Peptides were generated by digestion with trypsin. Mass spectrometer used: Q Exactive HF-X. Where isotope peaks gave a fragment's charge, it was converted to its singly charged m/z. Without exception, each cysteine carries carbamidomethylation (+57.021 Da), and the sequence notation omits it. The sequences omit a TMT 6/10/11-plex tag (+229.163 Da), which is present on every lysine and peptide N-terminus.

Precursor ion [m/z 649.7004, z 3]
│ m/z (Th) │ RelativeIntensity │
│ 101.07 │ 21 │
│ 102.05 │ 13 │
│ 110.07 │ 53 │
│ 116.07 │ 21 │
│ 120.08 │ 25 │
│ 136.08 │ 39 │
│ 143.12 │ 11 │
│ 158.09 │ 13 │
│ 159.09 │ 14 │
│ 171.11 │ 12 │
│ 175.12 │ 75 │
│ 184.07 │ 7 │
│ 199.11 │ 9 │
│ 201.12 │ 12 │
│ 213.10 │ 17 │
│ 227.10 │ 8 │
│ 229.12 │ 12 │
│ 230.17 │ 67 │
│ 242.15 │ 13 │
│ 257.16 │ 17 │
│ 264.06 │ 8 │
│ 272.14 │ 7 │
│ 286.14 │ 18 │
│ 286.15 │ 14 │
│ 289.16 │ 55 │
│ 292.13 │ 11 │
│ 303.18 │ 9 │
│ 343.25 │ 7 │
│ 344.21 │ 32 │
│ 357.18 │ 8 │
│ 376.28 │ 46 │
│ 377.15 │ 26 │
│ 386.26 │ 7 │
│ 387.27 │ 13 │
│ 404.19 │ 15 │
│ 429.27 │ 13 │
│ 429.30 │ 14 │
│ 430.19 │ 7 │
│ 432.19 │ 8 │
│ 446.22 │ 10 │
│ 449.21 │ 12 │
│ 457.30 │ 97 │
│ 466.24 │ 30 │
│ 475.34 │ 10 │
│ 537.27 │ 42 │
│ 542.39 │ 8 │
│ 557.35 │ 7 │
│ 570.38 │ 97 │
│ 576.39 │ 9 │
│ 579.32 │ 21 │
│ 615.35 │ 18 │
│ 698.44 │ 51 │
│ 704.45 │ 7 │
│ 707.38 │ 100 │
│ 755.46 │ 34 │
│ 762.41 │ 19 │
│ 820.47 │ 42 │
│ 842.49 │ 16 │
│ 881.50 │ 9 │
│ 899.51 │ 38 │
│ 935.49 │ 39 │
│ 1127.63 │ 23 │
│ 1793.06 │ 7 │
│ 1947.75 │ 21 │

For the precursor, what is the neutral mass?
(m/z − 1.00728) × 3 = 1946.079 Da.

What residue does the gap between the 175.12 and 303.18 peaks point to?
The match is glutamine (Q): gap 128.06, residue mass 128.06.

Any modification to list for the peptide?
Negative.

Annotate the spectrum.
y_6 = 707.38 | b_3 = 570.38 | b_2 = 457.30 | y_1 = 175.12 | intact tag = 230.17 | b_4 = 698.44 | y_7 = 820.47 | y_8 = 935.49 | Y immonium = 136.08 | b_7 = 899.51 | b_5 = 755.46 | b_1 = 344.21 | y_3 = 466.24 | b_9 = 1127.63 | y_4 = 579.32 | Q immonium = 101.07 | internal-GLD = 286.14 | b_6 = 842.49 | a_2 = 429.30 | y_2-NH3 = 286.15 | internal-LQ = 242.15 | y_1-NH3 = 158.09 | internal-GL = 171.11 | internal-LD-CO = 201.12 | y_3-NH3 = 449.21 | internal-LD = 229.12 | internal-YQ = 292.13 | internal-GL-CO = 143.12 | y_2 = 303.18 | b_7-H2O = 881.50 | internal-DLGA = 357.18 | a_3 = 542.39

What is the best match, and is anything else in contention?
NLLQGSGLDLGAIYQR, 0.99

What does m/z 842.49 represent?
m/z: 842.49 | Ion: b_6 | Description: the first 6 residues (NLLQGS), charge 1+

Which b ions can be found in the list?
b1, b2, b3, b4, b5, b6, b7 and b9.

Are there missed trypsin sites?
No site was missed.